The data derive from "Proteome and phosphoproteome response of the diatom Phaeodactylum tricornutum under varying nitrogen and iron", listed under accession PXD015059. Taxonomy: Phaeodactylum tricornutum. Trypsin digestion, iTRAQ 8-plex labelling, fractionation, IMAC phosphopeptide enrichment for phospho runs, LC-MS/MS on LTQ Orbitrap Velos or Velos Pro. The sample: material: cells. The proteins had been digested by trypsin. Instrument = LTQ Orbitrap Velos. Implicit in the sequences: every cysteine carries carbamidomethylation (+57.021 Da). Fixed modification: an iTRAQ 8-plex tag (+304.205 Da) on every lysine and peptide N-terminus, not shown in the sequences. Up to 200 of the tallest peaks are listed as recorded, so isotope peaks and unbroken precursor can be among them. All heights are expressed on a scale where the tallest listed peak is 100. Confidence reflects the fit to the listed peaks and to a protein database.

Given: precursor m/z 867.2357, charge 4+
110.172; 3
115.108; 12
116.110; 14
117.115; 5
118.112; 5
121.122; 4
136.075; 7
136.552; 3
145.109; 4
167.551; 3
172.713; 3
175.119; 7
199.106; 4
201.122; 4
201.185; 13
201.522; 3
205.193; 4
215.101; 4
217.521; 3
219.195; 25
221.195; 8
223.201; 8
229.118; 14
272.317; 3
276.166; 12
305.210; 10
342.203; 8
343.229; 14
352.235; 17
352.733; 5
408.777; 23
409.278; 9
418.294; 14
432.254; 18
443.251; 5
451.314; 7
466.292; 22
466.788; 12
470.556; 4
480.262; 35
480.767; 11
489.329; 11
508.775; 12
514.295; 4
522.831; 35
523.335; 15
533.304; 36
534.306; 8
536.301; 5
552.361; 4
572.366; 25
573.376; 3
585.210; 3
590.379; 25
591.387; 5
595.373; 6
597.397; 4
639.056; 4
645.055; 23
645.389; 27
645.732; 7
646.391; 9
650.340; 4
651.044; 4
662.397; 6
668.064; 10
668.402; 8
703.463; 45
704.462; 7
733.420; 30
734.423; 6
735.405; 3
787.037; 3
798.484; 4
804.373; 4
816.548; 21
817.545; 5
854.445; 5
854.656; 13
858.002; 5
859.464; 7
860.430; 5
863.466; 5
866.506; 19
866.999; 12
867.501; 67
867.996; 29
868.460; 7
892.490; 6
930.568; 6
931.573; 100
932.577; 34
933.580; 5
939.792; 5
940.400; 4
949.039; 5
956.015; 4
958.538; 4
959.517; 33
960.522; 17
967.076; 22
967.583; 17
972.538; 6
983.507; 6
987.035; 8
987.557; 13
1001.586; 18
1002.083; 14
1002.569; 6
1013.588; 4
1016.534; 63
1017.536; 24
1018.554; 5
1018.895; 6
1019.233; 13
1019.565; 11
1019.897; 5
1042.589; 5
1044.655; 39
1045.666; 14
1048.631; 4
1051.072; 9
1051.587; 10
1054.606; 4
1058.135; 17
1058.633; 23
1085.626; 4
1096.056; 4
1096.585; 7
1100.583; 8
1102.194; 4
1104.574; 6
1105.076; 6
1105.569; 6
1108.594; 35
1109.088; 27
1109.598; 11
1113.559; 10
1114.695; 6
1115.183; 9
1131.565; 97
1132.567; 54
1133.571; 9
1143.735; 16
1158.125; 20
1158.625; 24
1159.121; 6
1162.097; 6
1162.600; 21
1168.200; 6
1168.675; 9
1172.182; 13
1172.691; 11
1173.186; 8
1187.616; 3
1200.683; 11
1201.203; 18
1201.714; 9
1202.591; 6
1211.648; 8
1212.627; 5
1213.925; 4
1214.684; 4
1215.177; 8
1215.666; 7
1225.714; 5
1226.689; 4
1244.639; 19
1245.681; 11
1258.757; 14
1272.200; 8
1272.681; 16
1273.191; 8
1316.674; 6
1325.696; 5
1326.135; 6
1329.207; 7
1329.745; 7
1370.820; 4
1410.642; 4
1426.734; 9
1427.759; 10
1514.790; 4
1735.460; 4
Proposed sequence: unknown
Neutral mass: 3464.914 Da